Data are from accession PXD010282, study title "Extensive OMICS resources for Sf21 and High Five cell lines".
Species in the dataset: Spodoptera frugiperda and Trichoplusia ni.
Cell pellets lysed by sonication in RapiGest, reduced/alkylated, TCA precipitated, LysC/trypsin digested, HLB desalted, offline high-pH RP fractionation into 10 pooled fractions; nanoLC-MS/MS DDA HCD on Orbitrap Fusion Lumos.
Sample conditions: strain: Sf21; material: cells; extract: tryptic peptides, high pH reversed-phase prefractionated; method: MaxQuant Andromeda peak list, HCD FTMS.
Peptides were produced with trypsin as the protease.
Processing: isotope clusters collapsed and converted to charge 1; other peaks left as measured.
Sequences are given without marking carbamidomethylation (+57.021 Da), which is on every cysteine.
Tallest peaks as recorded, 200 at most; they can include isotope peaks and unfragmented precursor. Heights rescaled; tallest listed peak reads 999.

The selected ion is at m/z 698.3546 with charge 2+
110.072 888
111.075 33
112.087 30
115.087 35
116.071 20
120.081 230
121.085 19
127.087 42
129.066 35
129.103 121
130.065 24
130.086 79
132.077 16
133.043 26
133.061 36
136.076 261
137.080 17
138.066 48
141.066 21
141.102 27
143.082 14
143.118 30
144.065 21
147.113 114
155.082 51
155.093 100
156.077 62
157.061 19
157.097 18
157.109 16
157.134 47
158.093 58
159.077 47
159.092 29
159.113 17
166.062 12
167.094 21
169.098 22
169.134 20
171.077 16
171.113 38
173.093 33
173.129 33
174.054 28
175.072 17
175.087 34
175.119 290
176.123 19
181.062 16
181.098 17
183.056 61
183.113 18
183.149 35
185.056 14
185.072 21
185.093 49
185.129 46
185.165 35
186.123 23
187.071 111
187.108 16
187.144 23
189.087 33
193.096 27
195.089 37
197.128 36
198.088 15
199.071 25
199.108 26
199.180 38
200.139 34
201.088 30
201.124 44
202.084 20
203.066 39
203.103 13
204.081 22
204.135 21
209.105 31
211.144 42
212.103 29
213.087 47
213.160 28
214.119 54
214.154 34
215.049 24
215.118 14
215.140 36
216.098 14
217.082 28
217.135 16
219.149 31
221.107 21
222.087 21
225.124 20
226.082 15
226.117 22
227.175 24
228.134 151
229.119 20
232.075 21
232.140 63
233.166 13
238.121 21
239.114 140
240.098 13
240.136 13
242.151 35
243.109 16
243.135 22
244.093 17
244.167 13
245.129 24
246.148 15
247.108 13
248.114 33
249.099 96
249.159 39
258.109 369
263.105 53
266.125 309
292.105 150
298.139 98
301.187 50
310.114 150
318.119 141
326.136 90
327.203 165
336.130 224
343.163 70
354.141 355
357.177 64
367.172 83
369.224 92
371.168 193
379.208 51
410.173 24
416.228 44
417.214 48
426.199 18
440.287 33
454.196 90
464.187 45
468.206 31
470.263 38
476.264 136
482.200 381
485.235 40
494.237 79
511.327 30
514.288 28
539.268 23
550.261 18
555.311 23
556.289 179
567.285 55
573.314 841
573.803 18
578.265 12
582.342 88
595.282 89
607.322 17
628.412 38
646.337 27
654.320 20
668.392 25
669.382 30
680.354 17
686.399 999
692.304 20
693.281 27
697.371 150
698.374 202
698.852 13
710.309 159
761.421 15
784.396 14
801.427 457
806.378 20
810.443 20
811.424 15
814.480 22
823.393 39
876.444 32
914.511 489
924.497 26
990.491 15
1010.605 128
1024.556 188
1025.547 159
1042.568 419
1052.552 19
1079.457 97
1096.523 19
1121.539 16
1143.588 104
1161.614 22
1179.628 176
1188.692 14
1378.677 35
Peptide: DTHQIDLPPFGR
Confidence: 99%
Chemical formula: C62H94N18O19
Calculated monoisotopic mass: 1394.6943 Da
Mass error: +0.3 ppm
Matched intensity: 55%
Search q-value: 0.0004
Order not shown by the fragments: D1-T2
Peak identities: {"110.072": "imm. H", "111.075": "imm. H+i", "112.087": "imm. R-NH3", "120.081": "imm. F", "121.085": "imm. F+i", "157.109": "y(1)-H2O", "158.093": "y(1)-NH3", "175.119": "y(1)", "176.123": "y(1)+i", "183.149": "int. LP-CO", "189.087": "a(2)", "199.071": "b(2)-H2O", "201.124": "int. ID-CO", "211.144": "int. LP", "214.154": "int. QI-CO", "217.082": "b(2)", "217.135": "int. PF-CO", "229.119": "int. ID", "232.140": "y(2)", "239.114": "int. TH", "242.151": "int. QI", "245.129": "int. PF", "266.125": "int. HQ", "336.130": "b(3)-H2O", "354.141": "b(3)", "357.177": "int. QID", "367.172": "int. THQ", "379.208": "y(3)", "464.187": "b(4)-H2O", "470.263": "int. QIDL", "476.264": "y(4)", "482.200": "b(4)", "494.237": "int. HQID", "556.289": "y(5)-NH3", "567.285": "a(5)", "573.314": "y(5)", "595.282": "b(5)", "686.399": "y(6)", "692.304": "b(6)-H2O", "693.281": "b(6)-NH3", "710.309": "b(6)", "784.396": "y(7)-NH3", "801.427": "y(7)", "823.393": "b(7)", "914.511": "y(8)", "1024.556": "y(9)-H2O", "1025.547": "y(9)-NH3", "1042.568": "y(9)", "1161.614": "y(10)-H2O", "1179.628": "y(10)"}